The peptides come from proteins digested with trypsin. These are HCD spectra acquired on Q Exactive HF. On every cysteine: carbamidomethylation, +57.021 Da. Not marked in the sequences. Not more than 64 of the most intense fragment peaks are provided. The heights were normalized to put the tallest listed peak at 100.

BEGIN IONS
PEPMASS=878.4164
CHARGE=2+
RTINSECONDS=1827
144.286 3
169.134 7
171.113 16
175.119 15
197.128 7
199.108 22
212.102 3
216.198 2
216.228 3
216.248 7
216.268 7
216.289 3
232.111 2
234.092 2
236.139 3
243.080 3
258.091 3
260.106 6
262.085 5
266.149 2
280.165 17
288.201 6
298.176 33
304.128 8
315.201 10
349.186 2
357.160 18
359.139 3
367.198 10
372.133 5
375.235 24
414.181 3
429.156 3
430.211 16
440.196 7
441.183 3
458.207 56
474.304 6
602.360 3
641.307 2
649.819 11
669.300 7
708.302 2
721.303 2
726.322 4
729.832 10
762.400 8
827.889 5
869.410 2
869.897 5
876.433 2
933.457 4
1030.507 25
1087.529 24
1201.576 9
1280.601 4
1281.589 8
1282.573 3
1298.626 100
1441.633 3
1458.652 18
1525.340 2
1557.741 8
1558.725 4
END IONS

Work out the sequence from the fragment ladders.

Precursor: m/z 878.4164; charge: 2+; neutral mass: 1754.818 Da.

y series, read from the C-terminus, starting from water plus a proton (19.018):
y1 175.119: +156.101 = R
y2 288.201: +113.082 = L/I
y3 375.235: +87.034 = S
y4 474.304: +99.069 = V
y5 602.360: +128.056 = Q
y6 762.400: +160.040 = C(+57.02)
y7 876.433: +114.033 = N
y8 933.457: +57.024 = G
y9 1030.507: +97.050 = P
y10 1087.529: +57.022 = G
y11 1201.576: +114.047 = N
y12 1298.626: +97.050 = P
y13 1458.652: +160.026 = C(+57.02)
What remains between the final y ion and the whole peptide (MH+)? 297.17 = a stretch that the mass alone does not identify

b ions read from the N-terminal end; the starting point is a proton (1.007):
b2 199.108: +198.101 = a gap that could be P + T
b3 298.176: +99.068 = V
b4 458.207: +160.031 = C(+57.02)
b6 669.300: +211.093 = a gap that could be N + P
b7 726.322: +57.022 = G

The steps fix <gap 198.101>VCPNGPGNCQVSLR, where a mass stands for residues that they leave open. Leu and Ile weigh the same, so both are written L.

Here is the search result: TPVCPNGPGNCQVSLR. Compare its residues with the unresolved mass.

- TP: calculated 198.100, observed 198.101
Peptide mass: 1754.819 Da (calculated).

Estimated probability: 0.99
Ions assigned:
- PV-CO internal, 169.13
- a_2, 171.11
- y_1, 175.12
- PV internal, 197.13
- b_2, 199.11
- PN internal, 212.10
- VC-CO internal, 232.11
- CP internal, 258.09
- VC internal, 260.11
- b_3-H2O, 280.17
- y_2, 288.20
- b_3, 298.18
- PVC internal, 357.16
- CPN internal, 372.13
- y_3, 375.24
- CPNG internal, 429.16
- a_4, 430.21
- b_4-H2O, 440.20
- b_4, 458.21
- y_4, 474.30
- y_5, 602.36
- y_12-NH3 2+, 641.31
- y_12 2+, 649.82
- b_6, 669.30
- b_7, 726.32
- y_13 2+, 729.83
- y_6, 762.40
- y_15 2+, 827.89
- prec-H2O 2+, 869.41
- prec-NH3 2+, 869.90
- y_7, 876.43
- y_8, 933.46
- y_9, 1030.51
- y_10, 1087.53
- y_11, 1201.58
- y_12-H2O, 1280.60
- y_12-NH3, 1281.59
- y_12, 1298.63
- y_13-NH3, 1441.63
- y_13, 1458.65
- y_14, 1557.74